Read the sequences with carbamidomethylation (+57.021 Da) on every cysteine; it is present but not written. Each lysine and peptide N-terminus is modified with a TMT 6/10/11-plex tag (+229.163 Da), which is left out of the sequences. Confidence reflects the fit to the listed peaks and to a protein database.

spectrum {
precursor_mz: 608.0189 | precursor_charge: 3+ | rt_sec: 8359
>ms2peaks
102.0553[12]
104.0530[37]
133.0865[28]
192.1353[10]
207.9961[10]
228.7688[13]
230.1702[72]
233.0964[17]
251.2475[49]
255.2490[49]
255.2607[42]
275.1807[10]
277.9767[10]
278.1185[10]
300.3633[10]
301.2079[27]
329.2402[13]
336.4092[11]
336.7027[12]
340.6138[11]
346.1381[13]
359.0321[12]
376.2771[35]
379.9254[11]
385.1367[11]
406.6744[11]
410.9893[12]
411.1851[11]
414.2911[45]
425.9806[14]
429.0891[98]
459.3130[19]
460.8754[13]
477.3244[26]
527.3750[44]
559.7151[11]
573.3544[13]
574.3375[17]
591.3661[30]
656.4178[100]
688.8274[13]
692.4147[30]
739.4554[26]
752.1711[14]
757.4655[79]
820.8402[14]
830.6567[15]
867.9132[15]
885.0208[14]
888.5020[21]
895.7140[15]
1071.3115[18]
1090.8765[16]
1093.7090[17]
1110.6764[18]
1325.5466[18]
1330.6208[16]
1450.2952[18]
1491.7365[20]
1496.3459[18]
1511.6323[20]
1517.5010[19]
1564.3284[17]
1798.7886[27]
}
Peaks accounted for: y1 +K at 376.2771; y2 +T at 477.3244; y3 +N at 591.3661; y4 +T at 692.4147; b1 +A at 301.2079; b2 +L at 414.2911; b3 +L at 527.3750; b4 +E at 656.4178; b5 +T at 757.4655; b6 +M at 888.5020; y2-H2O at 459.3130; y3-H2O at 573.3544; y3-NH3 at 574.3375; b5-H2O at 739.4554; Imm-E at 102.0553; Imm-M at 104.0530; intact tag at 230.1702
First choice: ALLETMELTNTK (confidence 0.99)
Chemical formula: C74[13C]8H142N16[15N]2O25S
Monoisotopic mass: 1821.0323 Da
Mass error: +1.4 ppm
Matched intensity: 42%
Bonds covered: 10 of 11
Precursor neutral mass: 1821.035 Da

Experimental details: Organism: Cyprinodon variegatus. Recorded for this sample: run type: fraction series; material: liver; sex: male; TMT mix: 5 ethinyl estradiol 100 ng/L pools and 5 solvent control (DMSO) pools; time: 7 days exposure. Proteins were digested with trypsin. The peptides were measured on LTQ Orbitrap Elite.